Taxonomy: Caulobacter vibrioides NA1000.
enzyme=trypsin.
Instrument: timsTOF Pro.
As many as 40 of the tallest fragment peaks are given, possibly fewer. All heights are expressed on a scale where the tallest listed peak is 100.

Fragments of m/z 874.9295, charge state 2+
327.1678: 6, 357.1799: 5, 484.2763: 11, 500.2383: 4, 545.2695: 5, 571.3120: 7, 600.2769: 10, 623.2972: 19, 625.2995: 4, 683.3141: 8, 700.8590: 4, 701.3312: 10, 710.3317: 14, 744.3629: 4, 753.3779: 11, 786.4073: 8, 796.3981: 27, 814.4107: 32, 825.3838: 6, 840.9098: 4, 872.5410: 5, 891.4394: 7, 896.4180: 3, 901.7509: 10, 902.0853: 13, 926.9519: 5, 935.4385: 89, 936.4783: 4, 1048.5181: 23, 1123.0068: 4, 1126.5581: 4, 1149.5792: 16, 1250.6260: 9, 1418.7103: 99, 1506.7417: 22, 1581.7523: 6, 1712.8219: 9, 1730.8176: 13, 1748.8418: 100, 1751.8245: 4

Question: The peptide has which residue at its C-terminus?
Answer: Arginine [R].

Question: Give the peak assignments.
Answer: 623.2972 = y(5), 710.3317 = y(6), 935.4385 = y(8), 1048.5181 = y(9), 1149.5792 = y(10), 1250.6260 = y(11), 1418.7103 = y(13), 753.3779 = y(14)^2, 600.2769 = b(6), 701.3312 = b(7), 814.4107 = b(8), 1126.5581 = b(11), 700.8590 = y(13)-H2O^2, 744.3629 = y(14)-H2O^2, 683.3141 = b(7)-H2O, 796.3981 = b(8)-H2O, 1748.8418 = p, 357.1799 = internal SPAT, 484.2763 = internal PATTL

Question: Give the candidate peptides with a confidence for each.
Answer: GWSPATTLPQSPGYMR
Confidence: confident

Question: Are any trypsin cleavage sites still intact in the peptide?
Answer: No missed cleavages.

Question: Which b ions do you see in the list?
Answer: b6, b7, b8 and b11.